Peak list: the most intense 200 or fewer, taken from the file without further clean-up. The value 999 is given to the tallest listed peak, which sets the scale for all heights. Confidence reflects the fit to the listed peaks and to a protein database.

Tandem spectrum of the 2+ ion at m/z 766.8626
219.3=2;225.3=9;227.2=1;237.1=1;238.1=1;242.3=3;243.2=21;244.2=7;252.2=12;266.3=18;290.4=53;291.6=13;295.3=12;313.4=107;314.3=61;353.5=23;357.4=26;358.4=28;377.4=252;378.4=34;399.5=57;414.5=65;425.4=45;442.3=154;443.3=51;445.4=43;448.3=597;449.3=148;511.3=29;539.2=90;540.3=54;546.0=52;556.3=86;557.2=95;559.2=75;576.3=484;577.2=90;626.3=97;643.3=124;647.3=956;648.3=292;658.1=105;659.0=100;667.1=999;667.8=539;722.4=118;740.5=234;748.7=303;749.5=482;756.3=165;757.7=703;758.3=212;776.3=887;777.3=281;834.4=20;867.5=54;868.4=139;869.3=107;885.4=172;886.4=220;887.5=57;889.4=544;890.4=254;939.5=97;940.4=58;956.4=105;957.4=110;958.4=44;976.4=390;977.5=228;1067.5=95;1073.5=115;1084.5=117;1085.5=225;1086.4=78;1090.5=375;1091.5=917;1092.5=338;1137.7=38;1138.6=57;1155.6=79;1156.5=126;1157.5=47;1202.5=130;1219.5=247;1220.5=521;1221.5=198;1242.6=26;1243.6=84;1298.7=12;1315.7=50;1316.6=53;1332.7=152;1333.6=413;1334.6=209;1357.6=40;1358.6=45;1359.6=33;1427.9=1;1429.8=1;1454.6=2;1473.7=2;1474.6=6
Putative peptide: AQLEN[Deamidated]SLEAQASDR
Reliability: good
Alternatives: AQ[Deamidated]LENSLEAQASDR, speculative
Positional isomers that this scan does not fully resolve.
Modified residues: deamidation on N5
Elemental formula: C61H101N19O27
Cleavages seen: 12 of 13
From protein: NAD(P)H-quinone oxidoreductase subunit O (ndhO, P74771)
Organism: Synechocystis sp.
Neutral mass: 1531.711 Da
Annotated peaks, taking the likeliest candidate: b4 442.3 | b4 isotope 443.3 | y8 2+ 445.4 | y4 448.3 | y4 isotope 449.3 | b5-H2O 539.2 | b5 557.2 | y5-NH3 559.2 | y5 576.3 | y5 isotope 577.2 | b6-H2O 626.3 | y6 647.3 | y6 isotope 648.3 | y12 2+ 667.1 | y13-H2O 2+ 722.4 | precursor-H2O 2+ 757.7 | y7 776.3 | y7 isotope 777.3 | b8-H2O 868.4 | b8 886.4 | b8 isotope 887.5 | y8 889.4 | y8 isotope 890.4 | b9-H2O 939.5 | b9 957.4 | y9 976.4 | y9 isotope 977.5 | b10-H2O 1067.5 | y10-H2O 1073.5 | b10 1085.5 | b10 isotope 1086.4 | y10 1091.5 | y10 isotope 1092.5 | b11-H2O 1138.6 | b11 1156.5 | b11 isotope 1157.5 | y11-H2O 1202.5 | y11 1220.5 | y11 isotope 1221.5 | b12 1243.6 | y12-H2O 1315.7 | y12-NH3 1316.6 | y12 1333.6 | y12 isotope 1334.6 | b13 1358.6 | b13 isotope 1359.6

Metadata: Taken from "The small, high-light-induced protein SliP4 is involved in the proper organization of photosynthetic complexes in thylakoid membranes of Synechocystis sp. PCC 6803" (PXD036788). Species sampled: Synechocystis sp. PCC 6803. Protein digestion was performed with trypsin. Source instrument: LTQ Orbitrap Velos. Low-resolution MS/MS; allow 0.5 m/z on fragment masses.